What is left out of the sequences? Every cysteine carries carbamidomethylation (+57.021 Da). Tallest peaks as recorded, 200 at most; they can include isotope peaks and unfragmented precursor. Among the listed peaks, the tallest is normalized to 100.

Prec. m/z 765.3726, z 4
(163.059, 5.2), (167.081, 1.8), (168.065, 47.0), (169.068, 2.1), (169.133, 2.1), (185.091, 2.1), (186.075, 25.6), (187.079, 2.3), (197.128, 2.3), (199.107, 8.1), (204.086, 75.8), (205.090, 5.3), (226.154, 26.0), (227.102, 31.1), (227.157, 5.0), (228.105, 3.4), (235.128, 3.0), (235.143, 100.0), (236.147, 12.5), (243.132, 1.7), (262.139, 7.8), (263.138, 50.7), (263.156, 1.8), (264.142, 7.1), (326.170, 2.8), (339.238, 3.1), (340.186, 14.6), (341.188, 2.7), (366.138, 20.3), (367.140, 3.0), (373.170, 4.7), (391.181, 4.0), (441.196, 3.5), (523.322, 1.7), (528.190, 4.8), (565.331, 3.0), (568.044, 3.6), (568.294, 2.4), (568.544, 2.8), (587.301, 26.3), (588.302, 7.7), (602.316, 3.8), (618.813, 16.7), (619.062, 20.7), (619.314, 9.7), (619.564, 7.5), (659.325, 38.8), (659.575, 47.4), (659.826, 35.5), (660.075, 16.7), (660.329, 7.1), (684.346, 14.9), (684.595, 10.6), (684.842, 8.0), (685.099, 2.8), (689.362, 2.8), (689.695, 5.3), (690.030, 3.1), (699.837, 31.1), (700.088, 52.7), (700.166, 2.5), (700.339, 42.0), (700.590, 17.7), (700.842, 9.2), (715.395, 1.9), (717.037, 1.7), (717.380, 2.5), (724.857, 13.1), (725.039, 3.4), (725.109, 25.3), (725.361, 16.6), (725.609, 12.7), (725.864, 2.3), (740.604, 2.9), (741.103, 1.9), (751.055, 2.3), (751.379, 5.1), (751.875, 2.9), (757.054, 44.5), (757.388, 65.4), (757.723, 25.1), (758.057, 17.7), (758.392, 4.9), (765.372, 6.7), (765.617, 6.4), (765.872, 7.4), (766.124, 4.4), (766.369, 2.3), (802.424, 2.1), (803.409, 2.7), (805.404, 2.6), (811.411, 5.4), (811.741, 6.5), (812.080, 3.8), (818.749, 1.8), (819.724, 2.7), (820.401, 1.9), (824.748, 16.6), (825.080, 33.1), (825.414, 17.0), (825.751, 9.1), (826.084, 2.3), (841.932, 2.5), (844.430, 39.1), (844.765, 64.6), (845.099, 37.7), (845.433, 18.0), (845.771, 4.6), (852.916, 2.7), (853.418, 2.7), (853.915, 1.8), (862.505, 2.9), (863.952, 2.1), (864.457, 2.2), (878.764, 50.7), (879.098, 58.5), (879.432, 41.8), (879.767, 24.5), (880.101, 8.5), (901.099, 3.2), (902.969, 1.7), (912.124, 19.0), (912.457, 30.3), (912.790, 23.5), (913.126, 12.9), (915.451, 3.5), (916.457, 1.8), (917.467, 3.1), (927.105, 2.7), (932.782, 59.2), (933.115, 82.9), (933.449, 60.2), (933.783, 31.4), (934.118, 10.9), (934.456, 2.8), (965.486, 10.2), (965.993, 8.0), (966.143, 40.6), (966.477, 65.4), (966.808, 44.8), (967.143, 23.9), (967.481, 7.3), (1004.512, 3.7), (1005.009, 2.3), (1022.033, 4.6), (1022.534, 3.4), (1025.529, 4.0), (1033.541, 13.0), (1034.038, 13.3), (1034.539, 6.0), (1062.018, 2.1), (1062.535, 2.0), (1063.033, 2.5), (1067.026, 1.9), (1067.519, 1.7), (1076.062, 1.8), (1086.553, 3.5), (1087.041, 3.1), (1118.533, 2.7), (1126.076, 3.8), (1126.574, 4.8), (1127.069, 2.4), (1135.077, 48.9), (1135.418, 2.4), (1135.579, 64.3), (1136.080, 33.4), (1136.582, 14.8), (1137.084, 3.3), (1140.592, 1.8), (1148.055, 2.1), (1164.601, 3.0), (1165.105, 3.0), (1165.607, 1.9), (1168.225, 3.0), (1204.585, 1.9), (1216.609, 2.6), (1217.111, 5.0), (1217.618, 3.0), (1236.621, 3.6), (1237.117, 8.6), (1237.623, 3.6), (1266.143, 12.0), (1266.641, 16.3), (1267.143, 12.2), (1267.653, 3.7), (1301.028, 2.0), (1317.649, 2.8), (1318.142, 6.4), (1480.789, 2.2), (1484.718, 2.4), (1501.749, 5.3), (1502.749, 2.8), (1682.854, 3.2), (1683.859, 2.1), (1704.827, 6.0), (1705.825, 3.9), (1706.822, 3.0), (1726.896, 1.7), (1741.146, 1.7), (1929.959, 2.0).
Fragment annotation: 262.139 y2, 391.181 y3, 587.301 y5, 715.395 y6, 802.424 y7, 1204.585 y11, 1317.649 y12, 659.325 y12 2+, 1501.749 y14, 751.379 y14 2+, 863.952 y16 2+, 1033.541 y19 2+, 689.362 y19 3+, 263.138 b2, 602.316 b5, 689.695 b19 3+, 373.170 y3-H2O, 1484.718 y14-NH3, 1025.529 b19-NH3 2+, 235.143 a2, 168.065 HexNAc-2H2O oxonium, 186.075 HexNAc-H2O oxonium, 204.086 HexNAc oxonium, 366.138 HexHexNAc oxonium, 528.190 Hex2HexNAc oxonium, 684.346 Y2 4+, 724.857 Y3 4+, 844.430 Y1 3+, 912.124 Y2 3+, 966.143 Y3 3+, 1164.601 Y0 2+, 1266.143 Y1 2+, 765.372 prec 4+, 167.081 internal PS-H2O, 169.133 internal PV-CO, 185.091 internal PS, 197.128 internal PV, 199.107 internal PE-CO, 226.154 internal PK, 227.102 internal PE, 243.132 internal EL, 326.170 internal PVE, 339.238 internal LPK, 340.186 internal PEL, 441.196 internal PVED, 523.322 internal PKPSI, 565.331 internal PELPK, 169.068 HexNAc-2H2O oxonium iso1, 187.079 HexNAc-H2O oxonium iso1, 205.090 HexNAc oxonium iso1, 227.157 internal PK iso1, 228.105 internal PE iso1, 236.147 a2 iso1, 264.142 b2 iso1, 341.188 internal PEL iso1, 367.140 HexHexNAc oxonium iso1, 588.302 y5 iso1, 659.826 y12 2+ iso1, 660.329 y12 2+ iso2, 684.595 Y2 4+ iso1, 684.842 Y2 4+ iso2, 685.099 Y2 4+ iso3, 690.030 b19 3+ iso1, 725.109 Y3 4+ iso1, 725.361 Y3 4+ iso2, 725.609 Y3 4+ iso3, 751.875 y14 2+ iso1, 765.617 prec 4+ iso1, 765.872 prec 4+ iso2, 766.124 prec 4+ iso3, 844.765 Y1 3+ iso1, 845.099 Y1 3+ iso2, 845.433 Y1 3+ iso3, 864.457 y16 2+ iso1, 912.457 Y2 3+ iso1, 912.790 Y2 3+ iso2, 913.126 Y2 3+ iso3, 966.477 Y3 3+ iso1, 966.808 Y3 3+ iso2, 967.143 Y3 3+ iso3, 1034.038 y19 2+ iso1, 1034.539 y19 2+ iso2, 1165.105 Y0 2+ iso1, 1165.607 Y0 2+ iso2, 1266.641 Y1 2+ iso1, 1267.143 Y1 2+ iso2, 1267.653 Y1 2+ iso3, 1502.749 y14 iso1
Proposed sequence: VYPELPKPSISSN(HexNAc2Hex2)NSKPVEDK [0.90]
PTMs: an N-glycan of composition HexNAc2Hex2 on N13 | Elemental formula: C131H212N28O55 | Calculated monoisotopic mass: 3057.4653 Da | Observed mass: 3057.461 Da | Order not shown by the fragments: V1-Y2, P3-L5, P6-K7, P8-S9, S11-N14, P17-V18, D20-K21

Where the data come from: The protease here was trypsin. Fragmentation method: HCD.